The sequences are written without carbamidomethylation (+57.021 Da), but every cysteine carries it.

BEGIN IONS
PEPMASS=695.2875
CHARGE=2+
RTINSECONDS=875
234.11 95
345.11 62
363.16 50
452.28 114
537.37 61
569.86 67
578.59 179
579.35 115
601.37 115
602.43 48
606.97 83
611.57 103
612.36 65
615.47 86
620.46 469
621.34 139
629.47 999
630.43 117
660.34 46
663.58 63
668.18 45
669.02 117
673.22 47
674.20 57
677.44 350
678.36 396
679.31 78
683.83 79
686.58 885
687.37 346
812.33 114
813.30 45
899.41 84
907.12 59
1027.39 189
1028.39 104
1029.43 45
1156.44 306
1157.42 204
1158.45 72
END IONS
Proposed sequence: SGAAHLCDSQETN [99%]
Modifications: only the fixed ones | Calculated monoisotopic mass: 1388.5627 Da | Mass error: -1.6 ppm | Explained intensity: 45% | Bond coverage: 6 of 12 | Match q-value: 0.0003 | Precursor neutral mass: 1388.560 Da | Specificity: one end was not made by the enzyme | Residues the ladder does not order: S1-L6, C7-D8
Matched peaks: 234.11 (y2) | 345.11 (y3-18) | 363.16 (y3) | 537.37 (b6) | 629.47 (b12(2+)) | 686.58 (parent-18(2+)) | 812.33 (b8) | 813.30 (b8+i) | 899.41 (b9) | 1027.39 (b10) | 1028.39 (b10+i) | 1156.44 (b11)

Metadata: Sample details: run type: standard; material: synthetic tryptic peptide pool. Precursors were fragmented using CID; instrument: Orbitrap Fusion ETD. Expect fragment mass errors of up to 0.5 m/z. Origin: chemical peptide synthesis.